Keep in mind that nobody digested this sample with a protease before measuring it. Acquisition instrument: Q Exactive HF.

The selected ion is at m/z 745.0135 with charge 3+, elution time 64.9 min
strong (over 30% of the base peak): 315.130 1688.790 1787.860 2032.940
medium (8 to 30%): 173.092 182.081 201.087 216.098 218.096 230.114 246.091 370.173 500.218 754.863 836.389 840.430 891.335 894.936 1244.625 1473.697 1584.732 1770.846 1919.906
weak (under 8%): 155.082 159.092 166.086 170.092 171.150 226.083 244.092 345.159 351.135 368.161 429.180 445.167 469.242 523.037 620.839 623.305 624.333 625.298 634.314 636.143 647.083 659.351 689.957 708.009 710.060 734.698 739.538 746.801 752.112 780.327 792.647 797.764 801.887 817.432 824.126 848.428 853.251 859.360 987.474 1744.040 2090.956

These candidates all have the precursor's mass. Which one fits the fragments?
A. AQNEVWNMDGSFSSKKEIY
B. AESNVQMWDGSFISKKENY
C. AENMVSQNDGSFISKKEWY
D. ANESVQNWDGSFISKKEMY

Option C: AENMVSQNDGSFISKKEWY. Ion matches (b and y): 2 for A, 4 for B, 11 for C and 2 for D.

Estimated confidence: 0.99
Ion assignments: immonium W 159.092; a2 173.092; y1 182.081; b2 201.087; SQ internal 216.098; NM-CO internal 218.096; EN-H2O internal 226.083; EN internal 244.092; NM internal 246.091; b3 315.130; NMV internal 345.159; y2 368.161; SQND internal 445.167; y4 625.298; y14-NH3++ 836.389; y6 840.430; y10 1244.625; y12 1473.697; y13-NH3 1584.732; y14 1688.790; y15-NH3 1770.846; y15 1787.860; y17 2032.940